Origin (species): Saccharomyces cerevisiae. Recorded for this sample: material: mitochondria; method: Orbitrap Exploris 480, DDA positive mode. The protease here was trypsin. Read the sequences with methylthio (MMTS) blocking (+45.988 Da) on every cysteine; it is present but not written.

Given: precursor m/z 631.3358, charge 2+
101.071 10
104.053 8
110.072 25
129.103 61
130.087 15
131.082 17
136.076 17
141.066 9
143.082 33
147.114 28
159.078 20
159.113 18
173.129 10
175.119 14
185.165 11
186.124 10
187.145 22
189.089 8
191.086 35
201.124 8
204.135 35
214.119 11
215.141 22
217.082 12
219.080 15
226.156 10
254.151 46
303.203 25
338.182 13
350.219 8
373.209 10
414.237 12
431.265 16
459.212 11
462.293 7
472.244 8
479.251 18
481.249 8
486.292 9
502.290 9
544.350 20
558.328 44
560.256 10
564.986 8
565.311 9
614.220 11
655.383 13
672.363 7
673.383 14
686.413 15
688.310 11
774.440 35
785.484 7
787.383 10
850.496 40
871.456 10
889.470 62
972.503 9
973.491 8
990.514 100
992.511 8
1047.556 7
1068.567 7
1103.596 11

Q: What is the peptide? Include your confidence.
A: GTITDTELQVGK 99%

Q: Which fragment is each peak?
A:
mz,ion
101.071,immonium Q
129.103,y1-H2O
130.087,y1-NH3
131.082,a2
141.066,b2-H2O
147.114,y1
159.078,b2
186.124,y2-H2O
187.145,internal-TI-CO
189.089,internal-TD-CO
204.135,y2
215.141,internal-TI
217.082,internal-TD
254.151,b3-H2O
303.203,y3
373.209,b4
414.237,y4-NH3
431.265,y4
459.212,internal-DTEL
472.244,internal-TELQ
544.350,y5
655.383,y6-H2O
673.383,y6
774.440,y7
871.456,y8-H2O
889.470,y8
972.503,y9-H2O
973.491,y9-NH3
990.514,y9
1103.596,y10

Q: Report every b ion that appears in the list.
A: b2 and b4.

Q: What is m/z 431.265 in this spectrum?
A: You are looking at y4 at m/z 431.265, which corresponds to the last 4 residues (QVGK), charge 1+.